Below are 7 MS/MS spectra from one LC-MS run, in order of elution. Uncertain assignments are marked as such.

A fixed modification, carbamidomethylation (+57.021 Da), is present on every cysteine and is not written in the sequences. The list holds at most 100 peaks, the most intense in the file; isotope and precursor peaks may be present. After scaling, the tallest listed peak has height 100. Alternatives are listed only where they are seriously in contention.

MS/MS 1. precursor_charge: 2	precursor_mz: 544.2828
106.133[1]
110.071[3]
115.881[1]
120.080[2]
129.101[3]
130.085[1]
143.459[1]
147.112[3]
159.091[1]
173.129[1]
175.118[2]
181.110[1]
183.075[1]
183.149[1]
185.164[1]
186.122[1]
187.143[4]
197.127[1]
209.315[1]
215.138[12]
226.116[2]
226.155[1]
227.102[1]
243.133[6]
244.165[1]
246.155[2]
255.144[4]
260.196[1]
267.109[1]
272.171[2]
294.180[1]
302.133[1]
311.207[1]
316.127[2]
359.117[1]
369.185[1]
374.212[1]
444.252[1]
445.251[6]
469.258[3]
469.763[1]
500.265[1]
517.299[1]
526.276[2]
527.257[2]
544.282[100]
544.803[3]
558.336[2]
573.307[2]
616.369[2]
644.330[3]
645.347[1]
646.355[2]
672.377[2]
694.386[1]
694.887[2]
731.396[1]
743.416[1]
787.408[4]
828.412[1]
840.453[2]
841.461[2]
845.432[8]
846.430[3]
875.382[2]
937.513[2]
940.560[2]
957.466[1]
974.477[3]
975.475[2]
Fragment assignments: {"147.112": "y1", "260.196": "y2", "517.299": "y4", "616.369": "y5", "731.396": "y6", "845.432": "y7", "974.477": "y8", "243.133": "b2", "129.101": "y1-H2O", "130.085": "y1-NH3", "500.265": "y4-NH3", "828.412": "y7-NH3", "957.466": "y8-NH3", "215.138": "a2", "544.282": "precursor^2+", "359.117": "internal-END", "846.430": "y7 iso1", "975.475": "y8 iso1"}
ID: LENDVEQLK
Match confidence: high
Alternatives: nothing close
Backbone bonds with an ion: 7 of 8 | Observed mass: 1086.551 Da

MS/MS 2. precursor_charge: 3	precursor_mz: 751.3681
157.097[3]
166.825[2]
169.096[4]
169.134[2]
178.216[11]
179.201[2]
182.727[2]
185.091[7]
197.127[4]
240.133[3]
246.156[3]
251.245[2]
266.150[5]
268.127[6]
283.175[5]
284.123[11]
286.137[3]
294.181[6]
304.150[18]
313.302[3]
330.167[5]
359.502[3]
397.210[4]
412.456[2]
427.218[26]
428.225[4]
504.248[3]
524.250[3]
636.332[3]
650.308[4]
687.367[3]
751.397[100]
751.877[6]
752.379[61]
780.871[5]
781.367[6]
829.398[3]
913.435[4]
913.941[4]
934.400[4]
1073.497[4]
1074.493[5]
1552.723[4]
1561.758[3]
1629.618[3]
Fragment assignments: {"330.167": "y3", "427.218": "y4", "780.871": "b16^2+", "829.398": "b17^2+", "913.435": "b19^2+", "266.150": "internal-PPA", "268.127": "internal-PTS-H2O", "283.175": "internal-PGK", "286.137": "internal-PTS", "294.181": "internal-PPV", "428.225": "y4 iso1", "781.367": "b16^2+ iso1", "913.941": "b19^2+ iso1"}
ID: GSSLPGKPTSPHNGQDPPAPPVD
Match confidence: low
Alternatives: nothing close
Observed mass: 2251.082 Da

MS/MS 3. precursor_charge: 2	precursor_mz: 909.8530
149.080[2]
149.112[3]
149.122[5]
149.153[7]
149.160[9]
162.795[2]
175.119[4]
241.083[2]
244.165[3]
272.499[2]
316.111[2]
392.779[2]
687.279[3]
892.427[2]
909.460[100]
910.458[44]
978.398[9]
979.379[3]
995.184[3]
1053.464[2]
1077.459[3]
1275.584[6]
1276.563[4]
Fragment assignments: -
ID: no peptide assigned
Observed mass: 1817.691 Da

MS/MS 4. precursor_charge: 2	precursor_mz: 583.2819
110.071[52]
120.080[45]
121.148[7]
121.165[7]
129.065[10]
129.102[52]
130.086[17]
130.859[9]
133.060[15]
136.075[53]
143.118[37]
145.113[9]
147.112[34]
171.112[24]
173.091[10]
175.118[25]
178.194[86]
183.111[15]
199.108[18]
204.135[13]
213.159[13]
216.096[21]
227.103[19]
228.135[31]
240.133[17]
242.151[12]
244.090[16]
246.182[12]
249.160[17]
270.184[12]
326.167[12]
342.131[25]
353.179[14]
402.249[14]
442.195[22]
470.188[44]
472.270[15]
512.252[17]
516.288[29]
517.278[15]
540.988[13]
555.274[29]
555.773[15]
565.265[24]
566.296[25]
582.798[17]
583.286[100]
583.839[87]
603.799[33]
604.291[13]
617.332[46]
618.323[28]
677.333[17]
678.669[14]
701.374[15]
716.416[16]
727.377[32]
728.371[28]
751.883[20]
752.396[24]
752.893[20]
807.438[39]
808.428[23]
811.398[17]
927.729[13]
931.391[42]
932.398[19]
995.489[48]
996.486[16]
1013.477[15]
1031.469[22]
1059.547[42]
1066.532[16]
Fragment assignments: -
ID: none found
Observed mass: 1164.549 Da

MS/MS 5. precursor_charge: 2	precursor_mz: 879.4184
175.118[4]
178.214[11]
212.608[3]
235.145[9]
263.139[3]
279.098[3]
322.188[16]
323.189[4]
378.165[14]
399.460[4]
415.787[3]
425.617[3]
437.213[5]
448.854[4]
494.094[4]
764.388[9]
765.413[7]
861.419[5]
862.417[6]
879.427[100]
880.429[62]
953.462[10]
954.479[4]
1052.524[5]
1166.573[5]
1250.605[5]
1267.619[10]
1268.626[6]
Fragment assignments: -
ID: no confident match
Observed mass: 1756.822 Da

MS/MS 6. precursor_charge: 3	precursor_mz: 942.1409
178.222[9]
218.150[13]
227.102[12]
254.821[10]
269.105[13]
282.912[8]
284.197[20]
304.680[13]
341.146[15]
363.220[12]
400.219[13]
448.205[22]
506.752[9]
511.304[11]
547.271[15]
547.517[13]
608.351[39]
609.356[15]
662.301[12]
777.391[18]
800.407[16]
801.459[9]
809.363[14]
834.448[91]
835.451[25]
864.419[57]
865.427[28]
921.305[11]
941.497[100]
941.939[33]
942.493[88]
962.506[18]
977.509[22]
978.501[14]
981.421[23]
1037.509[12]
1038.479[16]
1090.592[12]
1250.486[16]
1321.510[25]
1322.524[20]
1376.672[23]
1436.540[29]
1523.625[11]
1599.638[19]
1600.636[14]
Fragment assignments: -
ID: unassigned
Observed mass: 2823.401 Da

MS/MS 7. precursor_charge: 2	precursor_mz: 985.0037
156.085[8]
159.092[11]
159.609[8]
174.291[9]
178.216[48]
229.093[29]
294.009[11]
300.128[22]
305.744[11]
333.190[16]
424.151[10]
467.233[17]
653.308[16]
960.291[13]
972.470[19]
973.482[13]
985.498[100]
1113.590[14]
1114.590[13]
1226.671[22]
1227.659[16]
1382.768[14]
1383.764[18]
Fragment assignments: {"1113.590": "y10", "1226.671": "y11", "1382.768": "y13", "229.093": "b2", "300.128": "b3", "1114.590": "y10 iso1", "1383.764": "y13 iso1"}
ID: NNAASEGVLASFFNSLLSK
Match confidence: fairly high
Alternatives: nothing close
Backbone bonds with an ion: 5 of 18 | Observed mass: 1967.993 Da

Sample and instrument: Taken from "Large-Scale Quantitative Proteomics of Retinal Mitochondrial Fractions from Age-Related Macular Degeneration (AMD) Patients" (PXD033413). Origin (species): Homo sapiens. The sample: material: retinal pigment epithelium, organelle-enriched fraction; clinical group: early AMD (Minnesota Grading System stage 2). The protease used was trypsin. Which instrument? Orbitrap Fusion Lumos.